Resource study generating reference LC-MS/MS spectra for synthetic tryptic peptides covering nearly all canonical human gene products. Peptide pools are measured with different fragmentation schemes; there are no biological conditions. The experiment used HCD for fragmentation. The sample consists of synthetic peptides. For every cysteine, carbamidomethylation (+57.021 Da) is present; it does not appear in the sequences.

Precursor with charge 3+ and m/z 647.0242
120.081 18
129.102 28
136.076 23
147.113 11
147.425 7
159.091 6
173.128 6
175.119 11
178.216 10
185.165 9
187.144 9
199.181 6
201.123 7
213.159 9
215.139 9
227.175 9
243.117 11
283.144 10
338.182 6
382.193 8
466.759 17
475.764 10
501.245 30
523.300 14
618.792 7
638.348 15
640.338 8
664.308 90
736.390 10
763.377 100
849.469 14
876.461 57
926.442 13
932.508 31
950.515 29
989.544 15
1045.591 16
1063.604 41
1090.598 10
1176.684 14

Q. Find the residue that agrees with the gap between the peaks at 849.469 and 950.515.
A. A gap of 101.046 fits threonine (T), residue mass 101.048.

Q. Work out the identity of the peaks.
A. y5 = 763.377 | y4 = 664.308 | y6 = 876.461 | b9 = 1063.604 | b8-H2O = 932.508 | y3 = 501.245 | b8 = 950.515 | immonium Y = 136.076 | b8-H2O^2+ = 466.759 | b9-H2O = 1045.591 | y7 = 989.544 | b10 = 1176.684 | b7 = 849.469 | b9-H2O^2+ = 523.300 | y1 = 175.119 | b8^2+ = 475.764 | y8 = 1090.598 | b6 = 736.390 | TI-CO internal = 187.144 | TI internal = 215.139 | IV-CO internal = 185.165 | IV internal = 213.159 | II internal = 227.175 | y5^2+ = 382.193 | II-CO internal = 199.181 | y2 = 338.182

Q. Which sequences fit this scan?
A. TKTIEYLTIIVYYYR
Reliability: secure
Not ruled out: none found

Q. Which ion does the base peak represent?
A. m/z 763.377: y5, the last 5 residues (VYYYR), charge 1+.

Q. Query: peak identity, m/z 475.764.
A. m/z 475.764, ion b8^2+, the first 8 residues (TKTIEYLT), charge 2+.

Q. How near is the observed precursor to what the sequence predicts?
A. Calculated m/z: 647.0240; error: +0.3 ppm.

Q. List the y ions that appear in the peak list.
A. y1, y2, y3, y4, y5, y6, y7 and y8.